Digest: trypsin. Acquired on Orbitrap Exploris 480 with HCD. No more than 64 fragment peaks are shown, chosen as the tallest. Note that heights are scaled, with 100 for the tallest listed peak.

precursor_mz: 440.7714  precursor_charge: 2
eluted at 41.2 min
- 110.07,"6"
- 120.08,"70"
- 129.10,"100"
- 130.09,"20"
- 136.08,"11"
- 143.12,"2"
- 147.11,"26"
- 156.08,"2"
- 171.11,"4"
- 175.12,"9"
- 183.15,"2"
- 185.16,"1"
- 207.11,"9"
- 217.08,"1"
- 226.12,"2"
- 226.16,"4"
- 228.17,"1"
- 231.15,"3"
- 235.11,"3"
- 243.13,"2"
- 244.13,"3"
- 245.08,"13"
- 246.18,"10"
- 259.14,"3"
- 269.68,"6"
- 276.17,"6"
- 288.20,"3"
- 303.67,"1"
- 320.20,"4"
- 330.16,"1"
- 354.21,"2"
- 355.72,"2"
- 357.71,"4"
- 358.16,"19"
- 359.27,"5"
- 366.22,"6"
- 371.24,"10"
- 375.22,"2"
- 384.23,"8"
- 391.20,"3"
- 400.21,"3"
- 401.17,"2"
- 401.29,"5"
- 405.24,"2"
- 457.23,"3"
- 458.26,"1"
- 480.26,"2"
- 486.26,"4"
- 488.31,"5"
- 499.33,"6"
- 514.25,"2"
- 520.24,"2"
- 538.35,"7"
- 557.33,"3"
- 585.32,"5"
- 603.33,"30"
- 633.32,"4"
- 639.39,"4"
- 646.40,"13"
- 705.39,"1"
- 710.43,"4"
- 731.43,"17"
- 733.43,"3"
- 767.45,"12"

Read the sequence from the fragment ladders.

Precursor neutral mass is 879.528 Da (m/z 440.7714, charge state 2+).

y ions in order from the C-terminus, measured from water plus a proton (19.018):
y1 175.12: +156.10 = R
y2 288.20: +113.08 = L/I
y3 401.29: +113.09 = L/I
y4 538.35: +137.06 = H
y5 639.39: +101.04 = T
y6 710.43: +71.04 = A
y7 767.45: +57.02 = G
What is left from the last y ion to MH+: 113.09 = L/I

b series, reading in from the N-terminus, initial value a proton (1.007):
b2 171.11: +170.10 = a gap consistent with A + V, or G + L/I
b(n) 480.26: +309.15 = a gap (residues unknown)
From the last b ion to the whole peptide (MH+ - H2O): 382.26 = a gap (residues unknown)

Peptide: LGATHIIR | calculated mass: 879.529 Da. The mass differences alone cannot distinguish L from I.

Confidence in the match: confident
Marked peaks: 110.07 [imm(H)], 143.12 [a2], 171.11 [b2], 175.12 [y1], 269.68 [y4++], 288.20 [y2], 320.20 [y5++], 355.72 [y6++], 375.22 [y7-H2O++], 384.23 [y7++], 401.29 [y3], 480.26 [b5], 538.35 [y4], 639.39 [y5], 710.43 [y6], 767.45 [y7]
Probably co-isolated: FKDELVK (2+, m/z 439.75): 147.11 [y1], 246.18 [y2], 276.17 [b2], 359.27 [y3], 391.20 [b3], 488.31 [y4], 520.24 [b4], 603.33 [y5], 633.32 [b5], 731.43 [y6]